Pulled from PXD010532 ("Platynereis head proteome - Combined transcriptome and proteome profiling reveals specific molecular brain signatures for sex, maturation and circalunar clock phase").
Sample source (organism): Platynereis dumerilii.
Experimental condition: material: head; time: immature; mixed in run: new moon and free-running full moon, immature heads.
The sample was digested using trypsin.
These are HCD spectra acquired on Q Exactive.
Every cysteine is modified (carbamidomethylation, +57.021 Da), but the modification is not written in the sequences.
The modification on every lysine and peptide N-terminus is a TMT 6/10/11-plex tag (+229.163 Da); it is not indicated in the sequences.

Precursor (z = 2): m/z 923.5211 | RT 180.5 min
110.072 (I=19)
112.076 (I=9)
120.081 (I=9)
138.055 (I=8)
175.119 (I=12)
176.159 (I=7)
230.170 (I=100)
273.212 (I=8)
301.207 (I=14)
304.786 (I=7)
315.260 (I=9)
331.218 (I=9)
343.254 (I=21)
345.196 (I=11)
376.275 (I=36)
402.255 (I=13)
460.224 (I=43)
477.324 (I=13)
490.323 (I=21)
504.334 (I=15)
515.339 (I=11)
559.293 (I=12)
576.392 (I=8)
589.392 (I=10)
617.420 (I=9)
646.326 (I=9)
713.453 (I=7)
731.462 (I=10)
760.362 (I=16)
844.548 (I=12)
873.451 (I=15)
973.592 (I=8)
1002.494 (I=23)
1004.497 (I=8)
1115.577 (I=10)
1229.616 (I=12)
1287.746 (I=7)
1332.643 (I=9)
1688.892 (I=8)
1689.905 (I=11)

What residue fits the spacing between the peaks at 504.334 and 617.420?
Subtraction gives 113.086, which matches the residue mass of leucine or isoleucine (L/I) (113.084).

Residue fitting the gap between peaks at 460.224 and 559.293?
Measured gap 99.069 versus residue mass 99.068: a match to valine (V).

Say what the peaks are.
- 376.275: y1 +K
- 504.334: y2 +Q
- 617.420: y3 +L
- 731.462: y4 +N
- 844.548: y5 +L
- 973.592: y6 +E
- 1287.746: y9 +SNL
- 345.196: b1 +N[Deamidated]
- 460.224: b2 +D
- 559.293: b3 +V
- 646.326: b4 +S
- 760.362: b5 +N
- 873.451: b6 +L
- 1002.494: b7 +E
- 1115.577: b8 +L
- 1229.616: b9 +N
- 713.453: y4-18
- 230.170: cleaved tag

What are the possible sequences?
1. N[Deamidated]DVSNLELNLQK (99%)

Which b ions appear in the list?
b1, b2, b3, b4, b5, b6, b7, b8 and b9.